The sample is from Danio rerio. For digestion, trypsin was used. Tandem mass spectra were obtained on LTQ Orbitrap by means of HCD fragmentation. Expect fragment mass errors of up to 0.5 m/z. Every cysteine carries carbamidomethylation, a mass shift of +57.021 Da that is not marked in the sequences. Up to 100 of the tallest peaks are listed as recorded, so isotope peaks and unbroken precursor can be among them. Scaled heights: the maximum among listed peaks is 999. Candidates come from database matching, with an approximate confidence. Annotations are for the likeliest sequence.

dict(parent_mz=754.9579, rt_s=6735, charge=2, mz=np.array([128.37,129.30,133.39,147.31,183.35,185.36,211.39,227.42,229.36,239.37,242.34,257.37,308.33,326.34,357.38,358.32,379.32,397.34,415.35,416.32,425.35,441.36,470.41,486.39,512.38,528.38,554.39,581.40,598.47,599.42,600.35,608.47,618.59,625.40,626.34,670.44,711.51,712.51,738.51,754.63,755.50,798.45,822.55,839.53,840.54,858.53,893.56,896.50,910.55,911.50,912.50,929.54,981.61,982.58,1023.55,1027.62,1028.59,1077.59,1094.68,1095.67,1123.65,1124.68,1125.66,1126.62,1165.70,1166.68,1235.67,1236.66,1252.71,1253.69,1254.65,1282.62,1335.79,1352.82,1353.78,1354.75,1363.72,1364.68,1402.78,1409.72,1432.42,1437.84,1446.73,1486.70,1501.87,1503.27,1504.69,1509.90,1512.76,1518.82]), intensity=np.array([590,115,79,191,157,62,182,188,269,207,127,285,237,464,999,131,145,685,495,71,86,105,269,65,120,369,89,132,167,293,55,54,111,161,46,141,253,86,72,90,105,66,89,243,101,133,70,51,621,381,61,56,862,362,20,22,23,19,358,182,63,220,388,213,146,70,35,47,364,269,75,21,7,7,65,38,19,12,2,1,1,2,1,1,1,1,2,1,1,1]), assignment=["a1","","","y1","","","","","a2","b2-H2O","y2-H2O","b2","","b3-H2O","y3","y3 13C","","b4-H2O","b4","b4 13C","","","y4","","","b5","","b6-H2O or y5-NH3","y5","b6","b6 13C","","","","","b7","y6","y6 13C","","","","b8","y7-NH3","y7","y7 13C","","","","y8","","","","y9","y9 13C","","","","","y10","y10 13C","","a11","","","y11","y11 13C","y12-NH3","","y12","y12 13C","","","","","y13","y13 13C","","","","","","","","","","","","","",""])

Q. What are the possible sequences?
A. [Acetyl]-LTSALAAQLQIPIK
Confidence: 90%